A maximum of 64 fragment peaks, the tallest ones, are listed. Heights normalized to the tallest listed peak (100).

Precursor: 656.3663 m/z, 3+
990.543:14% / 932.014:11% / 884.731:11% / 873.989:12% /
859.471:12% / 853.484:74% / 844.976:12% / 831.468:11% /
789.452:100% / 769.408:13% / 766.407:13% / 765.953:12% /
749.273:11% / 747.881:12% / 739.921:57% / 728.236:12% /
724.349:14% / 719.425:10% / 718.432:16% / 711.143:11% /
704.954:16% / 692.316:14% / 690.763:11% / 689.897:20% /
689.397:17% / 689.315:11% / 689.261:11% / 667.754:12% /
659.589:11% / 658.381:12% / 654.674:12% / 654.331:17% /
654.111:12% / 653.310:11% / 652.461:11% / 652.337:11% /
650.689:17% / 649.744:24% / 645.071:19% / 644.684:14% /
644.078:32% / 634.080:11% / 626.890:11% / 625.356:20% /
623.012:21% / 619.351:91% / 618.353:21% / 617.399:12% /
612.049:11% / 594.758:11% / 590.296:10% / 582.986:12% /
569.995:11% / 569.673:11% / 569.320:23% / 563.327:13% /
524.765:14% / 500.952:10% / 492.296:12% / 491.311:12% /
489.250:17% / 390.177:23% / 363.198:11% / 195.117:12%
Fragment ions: 363.198 = y3 +SRT, 619.351 = y5 +QK, 718.432 = y6 +V, 789.452 = y7 +A, 625.356 = y11++, 689.397 = y12++ +K, 739.921 = y13++ +T, 853.484 = y15++ +QV, 390.177 = b3 +NFQ, 489.250 = b4 +V, 590.296 = b5 +T, 831.468 = b7 +KL, 844.976 = y15-NH3++, 650.689 = precursor-NH3+++, 689.897 = y12++ 13C
ID: NFQVTKLFAEAVQKSRT
Match confidence: high, 99%
Alternatives: none
Monoisotopic mass: 1966.0636 Da; Cleavages seen: 10 of 16; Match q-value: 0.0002; Taxon: Mus musculus

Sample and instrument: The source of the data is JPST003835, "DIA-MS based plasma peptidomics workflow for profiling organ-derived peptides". The sample originates from Mus musculus. Experimental condition: material: liver; extract: endogenous peptide extract. These peptides were analyzed without prior protease digestion. The instrument was timsTOF HT.